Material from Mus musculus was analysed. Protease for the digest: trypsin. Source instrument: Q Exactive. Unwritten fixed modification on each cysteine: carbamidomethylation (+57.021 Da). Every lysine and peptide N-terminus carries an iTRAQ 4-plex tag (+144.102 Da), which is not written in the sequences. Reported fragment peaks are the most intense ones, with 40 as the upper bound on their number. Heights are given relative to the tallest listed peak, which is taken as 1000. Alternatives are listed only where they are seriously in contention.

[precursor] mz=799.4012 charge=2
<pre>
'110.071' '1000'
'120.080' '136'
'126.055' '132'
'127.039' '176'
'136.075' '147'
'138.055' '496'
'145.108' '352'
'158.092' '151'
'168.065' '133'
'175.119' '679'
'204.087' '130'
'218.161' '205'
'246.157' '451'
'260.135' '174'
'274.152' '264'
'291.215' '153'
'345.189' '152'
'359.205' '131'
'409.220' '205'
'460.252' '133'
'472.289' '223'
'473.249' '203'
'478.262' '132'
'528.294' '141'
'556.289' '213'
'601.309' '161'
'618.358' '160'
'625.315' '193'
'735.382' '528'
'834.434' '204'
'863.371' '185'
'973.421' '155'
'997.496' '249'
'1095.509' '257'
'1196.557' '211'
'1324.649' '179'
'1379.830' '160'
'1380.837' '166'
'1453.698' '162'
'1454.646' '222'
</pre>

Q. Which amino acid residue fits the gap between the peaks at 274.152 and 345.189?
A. The gap equals 71.037 and corresponds to alanine (A), which has a residue mass of 71.037.

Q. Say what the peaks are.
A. 175.119: y1 | 618.358: y6 | 834.434: y8 | 997.496: y9 | 1324.649: y12 | 274.152: b1 | 345.189: b2 | 473.249: b3 | 601.309: b4 | 158.092: y1-NH3 | 246.157: a1 | 136.075: imm. Y | 145.108: intact tag

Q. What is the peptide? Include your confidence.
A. EAQQYSEALASTR (99%)

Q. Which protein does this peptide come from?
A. Golgi-associated plant pathogenesis-related protein 1 (Glipr2, Q9CYL5), residues 38 to 50.

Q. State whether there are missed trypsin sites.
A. No.